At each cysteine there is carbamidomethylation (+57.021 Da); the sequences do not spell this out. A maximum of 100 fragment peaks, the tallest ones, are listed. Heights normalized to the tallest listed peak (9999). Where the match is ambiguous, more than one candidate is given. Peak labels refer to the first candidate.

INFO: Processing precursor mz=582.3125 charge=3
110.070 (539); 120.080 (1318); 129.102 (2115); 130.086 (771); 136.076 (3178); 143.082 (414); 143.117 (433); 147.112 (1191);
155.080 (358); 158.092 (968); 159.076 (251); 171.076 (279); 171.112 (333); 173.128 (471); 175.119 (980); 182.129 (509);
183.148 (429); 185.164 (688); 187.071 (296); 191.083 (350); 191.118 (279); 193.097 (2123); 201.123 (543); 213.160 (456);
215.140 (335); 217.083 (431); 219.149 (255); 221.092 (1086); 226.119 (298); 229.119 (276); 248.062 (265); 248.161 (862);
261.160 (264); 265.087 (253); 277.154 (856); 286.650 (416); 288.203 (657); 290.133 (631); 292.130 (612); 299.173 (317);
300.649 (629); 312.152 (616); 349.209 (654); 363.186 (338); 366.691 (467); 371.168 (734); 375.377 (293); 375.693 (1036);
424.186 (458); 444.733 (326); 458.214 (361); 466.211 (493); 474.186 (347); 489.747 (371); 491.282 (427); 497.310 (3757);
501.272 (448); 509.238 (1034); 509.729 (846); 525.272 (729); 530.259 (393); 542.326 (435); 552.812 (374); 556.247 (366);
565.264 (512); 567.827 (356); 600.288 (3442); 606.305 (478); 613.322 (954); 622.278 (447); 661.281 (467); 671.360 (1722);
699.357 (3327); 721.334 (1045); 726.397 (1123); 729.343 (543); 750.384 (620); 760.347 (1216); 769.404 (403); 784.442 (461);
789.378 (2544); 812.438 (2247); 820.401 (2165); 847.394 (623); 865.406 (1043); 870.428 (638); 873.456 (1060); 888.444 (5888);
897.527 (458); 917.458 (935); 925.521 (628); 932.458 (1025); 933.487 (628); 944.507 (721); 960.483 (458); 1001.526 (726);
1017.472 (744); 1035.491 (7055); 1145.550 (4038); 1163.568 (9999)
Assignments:
y1-H2O 129.102
y1-NH3 130.086
y1 147.112
y2 248.161
b4-NH3^2+ 292.130
b4^2+ 300.649
y3 363.186
y4 491.282
b4 600.288
y5 606.305
a5 671.360
b5 699.357
y6 721.334
a6 784.442
b6 812.438
y7 820.401
a7 897.527
b7 925.521
y8 933.487
Candidates:
#1 REWQVLIVDDKDTK [confident, 99%]
PTMs: none | Precursor mass error: +0.1 ppm | Matched intensity: 23% | Bonds covered: 10 of 13 | Order not fixed by the main ion series: R1-Q4
Another precursor seems to contribute: GYAFITYTTK, charge 2, m/z 582.80; its peaks: b2 221.092, y3 349.209, y5 613.322, y6 726.397, y8 944.507

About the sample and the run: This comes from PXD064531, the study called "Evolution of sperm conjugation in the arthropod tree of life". Recorded for this sample: organism: Cuerna striata; material: spermatostyles (pooled from several males); extract: SDS-PAGE gel slice, in-gel tryptic digest; fraction: gel slice 3. The protease here was trypsin. Acquisition instrument: Orbitrap Fusion Lumos.